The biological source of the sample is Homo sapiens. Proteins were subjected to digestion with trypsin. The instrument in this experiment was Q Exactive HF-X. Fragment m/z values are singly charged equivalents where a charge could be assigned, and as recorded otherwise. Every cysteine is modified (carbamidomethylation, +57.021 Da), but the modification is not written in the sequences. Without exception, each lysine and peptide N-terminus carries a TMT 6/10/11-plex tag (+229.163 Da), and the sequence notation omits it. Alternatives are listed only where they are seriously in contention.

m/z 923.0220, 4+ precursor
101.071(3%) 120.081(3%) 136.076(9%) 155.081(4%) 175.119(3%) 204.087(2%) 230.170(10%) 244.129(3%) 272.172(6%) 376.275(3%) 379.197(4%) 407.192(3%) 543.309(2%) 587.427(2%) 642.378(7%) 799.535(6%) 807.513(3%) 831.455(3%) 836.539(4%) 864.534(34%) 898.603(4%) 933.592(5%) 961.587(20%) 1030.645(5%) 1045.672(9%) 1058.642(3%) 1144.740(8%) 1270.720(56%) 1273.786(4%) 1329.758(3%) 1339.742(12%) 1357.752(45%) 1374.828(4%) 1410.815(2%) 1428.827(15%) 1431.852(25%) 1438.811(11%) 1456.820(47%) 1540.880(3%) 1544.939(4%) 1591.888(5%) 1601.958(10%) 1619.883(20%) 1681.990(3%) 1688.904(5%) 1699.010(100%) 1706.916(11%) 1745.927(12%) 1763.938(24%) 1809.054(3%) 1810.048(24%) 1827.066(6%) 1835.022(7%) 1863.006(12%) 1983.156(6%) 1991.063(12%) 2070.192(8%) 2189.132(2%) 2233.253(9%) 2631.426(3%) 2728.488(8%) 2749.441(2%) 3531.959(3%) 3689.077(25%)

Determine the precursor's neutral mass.
3688.059 Da, the result of (m/z minus 1.00728) times 4.

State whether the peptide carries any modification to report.
None.

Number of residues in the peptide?
Residue count: 29.

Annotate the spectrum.
175.119 → y1
272.172 → y2
799.535 → y5
898.603 → y6
1045.672 → y7
1144.740 → y8
1273.786 → y9
1374.828 → y10
1431.852 → y11
1544.939 → y12
1601.958 → y13
1699.010 → y14
1827.066 → y15
1983.156 → y17
2070.192 → y18
2233.253 → y19
2631.426 → y23
2728.488 → y24
587.427 → b1
807.513 → b3
864.534 → b4
961.587 → b5
1058.642 → b6
1270.720 → b8
1357.752 → b9
1456.820 → b10
1619.883 → b11
1706.916 → b12
1763.938 → b13
1863.006 → b14
1991.063 → b15
1681.990 → y14-NH3
1809.054 → y15-H2O
1810.048 → y15-NH3
1339.742 → b9-H2O
1438.811 → b10-H2O
1688.904 → b12-H2O
1745.927 → b13-H2O
836.539 → a4
933.592 → a5
1030.645 → a6
1329.758 → a9
1428.827 → a10
1591.888 → a11
1835.022 → a14
3689.077 → precursor
155.081 → internal GP
244.129 → internal SGV
407.192 → internal PPPD
101.071 → Imm-Q
120.081 → Imm-F
136.076 → Imm-Y
230.170 → whole tag

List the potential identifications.
KYGGPPPDSVYSGVQPGIGTEVFVGKIPR
P(correct): 99%

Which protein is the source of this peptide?
Heterogeneous nuclear ribonucleoprotein R (HNRNPR, O43390), residues 146 to 174.

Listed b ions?
b1, b3, b4, b5, b6, b8, b9, b10, b11, b12, b13, b14 and b15.